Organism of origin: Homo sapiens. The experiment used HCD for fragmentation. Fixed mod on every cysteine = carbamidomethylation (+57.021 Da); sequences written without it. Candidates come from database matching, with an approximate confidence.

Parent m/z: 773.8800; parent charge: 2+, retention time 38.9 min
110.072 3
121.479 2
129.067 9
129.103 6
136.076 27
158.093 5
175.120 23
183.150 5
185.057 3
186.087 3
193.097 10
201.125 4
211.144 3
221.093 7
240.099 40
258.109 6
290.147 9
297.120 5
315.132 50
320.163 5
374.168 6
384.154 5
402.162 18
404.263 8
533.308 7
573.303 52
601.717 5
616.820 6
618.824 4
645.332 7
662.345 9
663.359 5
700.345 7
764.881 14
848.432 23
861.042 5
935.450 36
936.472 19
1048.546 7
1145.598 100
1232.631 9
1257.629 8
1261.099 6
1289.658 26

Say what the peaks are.
158.093 y1-NH3 | 175.120 y1 | 183.150 internal-PL-CO | 186.087 internal-QG | 201.125 internal-LS | 211.144 internal-PL | 240.099 b2-H2O | 258.109 b2 | 297.120 b3-H2O | 315.132 b3 | 374.168 a4 | 384.154 b4-H2O | 402.162 b4 | 404.263 y3 | 533.308 y4 | 573.303 y9^2 | 616.820 y10^2 | 645.332 y11^2 | 662.345 y5 | 700.345 y12-H2O^2 | 764.881 precursor-H2O^2 | 848.432 y6 | 935.450 y7 | 1048.546 y8 | 1145.598 y9 | 1232.631 y10 | 1289.658 y11

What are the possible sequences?
(+42.01)-SQGSPLSWEETKR, 99%